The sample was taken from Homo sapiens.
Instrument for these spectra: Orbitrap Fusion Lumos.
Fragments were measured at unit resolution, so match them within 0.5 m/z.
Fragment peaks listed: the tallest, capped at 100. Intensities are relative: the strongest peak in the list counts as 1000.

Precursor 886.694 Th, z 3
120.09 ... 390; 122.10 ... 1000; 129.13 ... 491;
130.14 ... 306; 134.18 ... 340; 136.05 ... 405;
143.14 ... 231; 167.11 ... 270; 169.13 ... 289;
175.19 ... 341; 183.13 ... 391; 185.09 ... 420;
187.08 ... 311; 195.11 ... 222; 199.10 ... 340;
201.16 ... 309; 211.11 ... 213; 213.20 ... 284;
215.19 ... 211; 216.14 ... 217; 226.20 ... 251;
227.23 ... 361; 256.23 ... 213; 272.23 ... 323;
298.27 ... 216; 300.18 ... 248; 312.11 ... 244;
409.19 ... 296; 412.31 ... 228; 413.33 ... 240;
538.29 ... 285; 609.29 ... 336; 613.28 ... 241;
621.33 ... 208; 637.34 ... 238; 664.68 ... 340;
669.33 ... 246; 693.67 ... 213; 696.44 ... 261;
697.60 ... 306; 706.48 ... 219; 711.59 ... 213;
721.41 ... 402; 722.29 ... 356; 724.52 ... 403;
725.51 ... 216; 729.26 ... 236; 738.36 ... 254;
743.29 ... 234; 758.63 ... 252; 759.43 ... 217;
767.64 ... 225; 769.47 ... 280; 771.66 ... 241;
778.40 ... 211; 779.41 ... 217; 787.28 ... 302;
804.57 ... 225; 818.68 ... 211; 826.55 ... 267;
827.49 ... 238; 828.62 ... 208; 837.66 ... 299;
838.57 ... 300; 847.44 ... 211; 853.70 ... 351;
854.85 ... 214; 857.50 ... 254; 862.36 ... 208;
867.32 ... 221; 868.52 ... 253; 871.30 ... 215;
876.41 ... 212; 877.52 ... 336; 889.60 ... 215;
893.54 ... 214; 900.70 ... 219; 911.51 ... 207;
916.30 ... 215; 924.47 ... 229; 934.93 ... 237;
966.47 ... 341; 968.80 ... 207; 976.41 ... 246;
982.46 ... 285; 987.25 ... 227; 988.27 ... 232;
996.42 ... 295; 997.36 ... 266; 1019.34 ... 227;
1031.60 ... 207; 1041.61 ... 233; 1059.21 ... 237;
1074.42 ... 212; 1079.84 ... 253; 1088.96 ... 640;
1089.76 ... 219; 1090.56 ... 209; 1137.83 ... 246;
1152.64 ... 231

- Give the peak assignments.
  y1 at 175.19, y3 at 409.19, y4 at 538.29, y5 at 609.29, y6 at 738.36, y7 at 867.32, y8 at 982.46, y13²⁺ at 818.68, y15²⁺ at 911.51, b2 at 211.11, b3 at 298.27, b4 at 413.33, b7 at 724.52, b9 at 966.47, b11 at 1152.64, b7-H2O at 706.48, a2 at 183.13

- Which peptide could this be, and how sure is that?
  LPSDPDVLEGEVT[+79.9663]DEDEEAEM[+15.9949]SR, high, 98%

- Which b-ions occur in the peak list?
  b2, b3, b4, b7, b9 and b11.

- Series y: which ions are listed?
  y1, y3, y4, y5, y6, y7, y8, y13 and y15.

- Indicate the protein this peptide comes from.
  Inactive phospholipase C-like protein 1 (PLCL1, Q15111), residues 544 to 566.